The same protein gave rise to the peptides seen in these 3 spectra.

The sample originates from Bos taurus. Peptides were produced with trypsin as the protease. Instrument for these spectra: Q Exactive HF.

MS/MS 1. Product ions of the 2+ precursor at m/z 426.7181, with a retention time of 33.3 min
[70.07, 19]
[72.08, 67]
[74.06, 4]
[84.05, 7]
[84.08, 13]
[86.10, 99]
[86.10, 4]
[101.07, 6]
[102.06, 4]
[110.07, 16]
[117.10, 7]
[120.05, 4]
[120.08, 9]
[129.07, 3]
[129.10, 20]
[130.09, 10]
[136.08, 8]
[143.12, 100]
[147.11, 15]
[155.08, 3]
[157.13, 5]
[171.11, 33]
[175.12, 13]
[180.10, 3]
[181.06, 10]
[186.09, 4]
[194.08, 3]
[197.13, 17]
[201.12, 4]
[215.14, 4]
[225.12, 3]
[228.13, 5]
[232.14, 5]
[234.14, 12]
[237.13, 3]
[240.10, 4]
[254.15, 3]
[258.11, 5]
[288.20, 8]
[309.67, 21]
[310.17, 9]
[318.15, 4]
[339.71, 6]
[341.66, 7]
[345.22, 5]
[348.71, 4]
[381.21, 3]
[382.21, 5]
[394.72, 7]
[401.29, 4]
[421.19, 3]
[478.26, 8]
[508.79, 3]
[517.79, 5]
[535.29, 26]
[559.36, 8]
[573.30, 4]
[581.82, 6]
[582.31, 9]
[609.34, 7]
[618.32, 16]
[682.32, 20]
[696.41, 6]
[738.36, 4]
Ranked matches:
#1 GLM(ox)GPFSK | secure, 99%
Assignments: a2 = 143.12, imm(L/I) = 86.10, b2 = 171.11, y5 = 535.29, y6-CH4SO 2+ = 309.67, y6 = 682.32, y1-H2O = 129.10, imm(P) = 70.07, y6-CH4SO = 618.32, y1 = 147.11, imm(K-NH3) = 84.08, y2 = 234.14, y1-NH3 = 130.09, imm(F) = 120.08, y4 = 478.26, p-CH4SO 2+ = 394.72, y6 2+ = 341.66, b3 = 318.15, b3-CH4SO = 254.15, GP internal = 155.08, y3 = 381.21

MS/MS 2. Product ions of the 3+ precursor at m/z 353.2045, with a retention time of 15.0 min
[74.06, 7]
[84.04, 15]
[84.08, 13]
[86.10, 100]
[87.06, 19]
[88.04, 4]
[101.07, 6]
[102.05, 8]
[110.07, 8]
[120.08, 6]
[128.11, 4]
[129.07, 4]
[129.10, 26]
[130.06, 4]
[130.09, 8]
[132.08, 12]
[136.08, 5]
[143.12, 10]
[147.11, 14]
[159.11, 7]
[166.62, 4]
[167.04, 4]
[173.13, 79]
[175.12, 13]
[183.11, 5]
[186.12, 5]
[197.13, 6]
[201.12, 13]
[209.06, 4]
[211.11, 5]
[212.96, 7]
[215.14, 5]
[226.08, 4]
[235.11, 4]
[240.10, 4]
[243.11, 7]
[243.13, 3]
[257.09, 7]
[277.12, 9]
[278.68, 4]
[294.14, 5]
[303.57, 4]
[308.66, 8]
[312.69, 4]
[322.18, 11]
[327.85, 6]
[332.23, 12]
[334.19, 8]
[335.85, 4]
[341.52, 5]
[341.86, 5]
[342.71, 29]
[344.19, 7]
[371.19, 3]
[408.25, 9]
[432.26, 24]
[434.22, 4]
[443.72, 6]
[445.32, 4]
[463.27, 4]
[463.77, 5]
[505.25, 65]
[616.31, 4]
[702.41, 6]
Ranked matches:
#1 NQIEQLGKK | secure, 98%
Assignments: imm(L/I) = 86.10, y6-H2O 2+ = 342.71, y1-H2O = 129.10, a1 = 87.06, imm(E-H2O) = 84.04, y1 = 147.11, imm(K-NH3) = 84.08, y3 = 332.23, y7 2+ = 408.25, imm(E) = 102.05, y1-NH3 = 130.09, b2 = 243.11, y1 2+ = 74.06, y6 = 702.41, imm(Q) = 101.07, y8-NH3 2+ = 463.77, y3 2+ = 166.62, y5-NH3 2+ = 278.68, b2-NH3 = 226.08, y8-H2O 2+ = 463.27, y4 = 445.32, QIE internal = 371.19

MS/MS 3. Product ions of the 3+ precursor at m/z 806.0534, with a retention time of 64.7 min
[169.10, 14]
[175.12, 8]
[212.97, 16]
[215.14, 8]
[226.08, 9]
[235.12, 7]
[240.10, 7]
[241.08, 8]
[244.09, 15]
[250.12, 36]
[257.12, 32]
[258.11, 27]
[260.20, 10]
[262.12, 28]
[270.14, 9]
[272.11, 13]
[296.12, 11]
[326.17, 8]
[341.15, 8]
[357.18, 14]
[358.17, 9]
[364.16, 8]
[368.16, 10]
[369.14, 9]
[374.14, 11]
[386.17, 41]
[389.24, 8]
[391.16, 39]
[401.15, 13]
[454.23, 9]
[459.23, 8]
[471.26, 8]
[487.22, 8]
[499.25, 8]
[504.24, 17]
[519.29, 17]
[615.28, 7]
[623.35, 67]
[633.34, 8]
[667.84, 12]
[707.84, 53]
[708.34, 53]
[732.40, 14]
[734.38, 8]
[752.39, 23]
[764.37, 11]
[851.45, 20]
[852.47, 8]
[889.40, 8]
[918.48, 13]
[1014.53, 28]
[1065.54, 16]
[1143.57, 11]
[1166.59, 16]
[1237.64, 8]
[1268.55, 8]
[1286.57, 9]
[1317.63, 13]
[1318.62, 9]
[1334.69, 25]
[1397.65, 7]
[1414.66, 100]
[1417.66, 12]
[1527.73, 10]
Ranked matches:
#1 GAQEIFNELPC(pam)EYVEPHELK | secure, 99%
Assignments: y11 = 1414.66, y5 = 623.35, y11 2+ M+1 = 708.34, y11 2+ = 707.84, b4 = 386.17, FNE internal = 391.16, b3 = 257.12, FN internal = 262.12, y8 = 1014.53, QE internal = 258.11, y6 = 752.39, y7 = 851.45, EIFN internal = 504.24, NE internal = 244.09, NEL internal = 357.18, y10 = 1317.63, PC(pam) internal = 272.11, PC(pam)E internal = 401.15, y9 = 1143.57, y12 2+ = 764.37, y12 = 1527.73, y2 = 260.20, b4-H2O = 368.16, b4-NH3 = 369.14, NELP internal = 454.23, NE-H2O internal = 226.08, a5 = 471.26, EPH internal = 364.16, y6-H2O = 734.38, b8 = 889.40, y3 = 389.24, VEP internal = 326.17, b5 = 499.25, b3-NH3 = 240.10, PH internal = 235.12, y11-NH3 = 1397.65
Further peaks fit a co-eluting peptide: NYPATFWVNPQFK, charge 2, m/z 806.40; its peaks: y4 = 519.29, y6 = 732.40, y7 = 918.48, y8 = 1065.54, y9 = 1166.59, b11 = 1318.62, y11 = 1334.69

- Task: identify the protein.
  Alpha-aminoadipic semialdehyde synthase, mitochondrial (AASS, A8E657).

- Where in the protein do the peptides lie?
  GAQEIFNELPCEYVEPHELK (230-249), NQIEQLGKK (515-523), GLMGPFSK (894-901).

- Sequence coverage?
  Together they cover 37 out of 926 residues (4%).